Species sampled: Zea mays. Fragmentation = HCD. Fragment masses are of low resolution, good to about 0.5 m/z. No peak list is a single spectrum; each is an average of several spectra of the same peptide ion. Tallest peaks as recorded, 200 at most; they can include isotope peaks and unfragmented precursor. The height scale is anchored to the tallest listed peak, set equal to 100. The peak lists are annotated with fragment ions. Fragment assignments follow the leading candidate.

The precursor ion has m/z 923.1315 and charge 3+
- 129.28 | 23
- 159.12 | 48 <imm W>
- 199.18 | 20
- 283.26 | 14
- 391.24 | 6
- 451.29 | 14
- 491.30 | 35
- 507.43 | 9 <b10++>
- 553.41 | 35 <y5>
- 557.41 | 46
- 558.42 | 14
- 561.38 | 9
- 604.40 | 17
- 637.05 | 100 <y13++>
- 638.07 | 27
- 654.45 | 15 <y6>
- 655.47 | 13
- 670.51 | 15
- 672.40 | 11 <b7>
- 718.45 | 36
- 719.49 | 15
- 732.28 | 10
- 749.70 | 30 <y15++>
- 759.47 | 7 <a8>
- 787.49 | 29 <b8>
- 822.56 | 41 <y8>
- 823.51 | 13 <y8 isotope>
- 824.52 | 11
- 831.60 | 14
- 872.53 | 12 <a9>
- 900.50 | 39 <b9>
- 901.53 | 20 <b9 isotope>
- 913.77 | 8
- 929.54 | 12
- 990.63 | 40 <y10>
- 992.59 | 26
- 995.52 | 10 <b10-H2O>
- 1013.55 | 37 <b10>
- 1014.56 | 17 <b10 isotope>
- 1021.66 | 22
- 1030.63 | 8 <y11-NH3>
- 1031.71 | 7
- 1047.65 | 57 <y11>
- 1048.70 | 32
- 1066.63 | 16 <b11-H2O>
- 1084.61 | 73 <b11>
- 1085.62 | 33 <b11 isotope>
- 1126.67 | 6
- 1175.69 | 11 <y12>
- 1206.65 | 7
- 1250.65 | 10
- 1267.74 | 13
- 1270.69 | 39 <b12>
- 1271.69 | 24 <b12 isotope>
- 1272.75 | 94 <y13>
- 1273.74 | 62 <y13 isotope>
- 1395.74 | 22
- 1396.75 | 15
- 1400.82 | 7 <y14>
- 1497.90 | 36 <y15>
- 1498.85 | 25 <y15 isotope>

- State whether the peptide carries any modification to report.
  The answer is no.

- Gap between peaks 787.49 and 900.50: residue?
  Here the gap is 113.01, a match for leucine or isoleucine (L/I) with its residue mass of 113.08.

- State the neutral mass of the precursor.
  From (m/z − 1.00728) × 3 we get 2766.373 Da.

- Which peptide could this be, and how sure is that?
  SSHTSTADLLAWPQPQGPAPATPSPPR
Confidence: 99%
Other candidates: nothing close

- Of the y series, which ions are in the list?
  y5, y6, y8, y10, y11, y12, y13, y14 and y15.

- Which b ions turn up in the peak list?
  b7, b8, b9, b10, b11 and b12.